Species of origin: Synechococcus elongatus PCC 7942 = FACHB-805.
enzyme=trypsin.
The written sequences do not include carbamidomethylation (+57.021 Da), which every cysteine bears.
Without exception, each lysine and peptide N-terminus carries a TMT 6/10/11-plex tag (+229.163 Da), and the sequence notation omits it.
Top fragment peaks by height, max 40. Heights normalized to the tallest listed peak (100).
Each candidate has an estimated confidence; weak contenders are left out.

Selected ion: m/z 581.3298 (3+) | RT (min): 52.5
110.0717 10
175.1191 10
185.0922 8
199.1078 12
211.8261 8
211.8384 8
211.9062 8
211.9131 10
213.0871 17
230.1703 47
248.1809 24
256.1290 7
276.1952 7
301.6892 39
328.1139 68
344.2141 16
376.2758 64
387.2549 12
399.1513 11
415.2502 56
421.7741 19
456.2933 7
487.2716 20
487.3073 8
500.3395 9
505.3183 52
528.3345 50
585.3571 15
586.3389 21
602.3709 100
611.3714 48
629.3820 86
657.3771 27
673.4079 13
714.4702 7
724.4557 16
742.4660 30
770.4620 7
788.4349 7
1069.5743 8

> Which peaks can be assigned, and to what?
376.2758 [y(1)], 505.3183 [y(2)], 602.3709 [y(3)], 301.6892 [y(3)^2], 673.4079 [y(4)], 788.4349 [y(5)], 344.2141 [b(1)], 415.2502 [b(2)], 528.3345 [b(3)], 629.3820 [b(4)], 742.4660 [b(5)], 1069.5743 [b(8)], 487.3073 [y(2)-H2O], 611.3714 [b(4)-H2O], 724.4557 [b(5)-H2O], 387.2549 [a(2)], 500.3395 [a(3)], 714.4702 [a(5)], 185.0922 [internal PD-CO], 213.0871 [internal PD], 328.1139 [internal PDD], 399.1513 [internal PDDA], 230.1703 [tag ion]

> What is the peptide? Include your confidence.
NAITLPDDAPEK [confident]

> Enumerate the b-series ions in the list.
b1, b2, b3, b4, b5 and b8.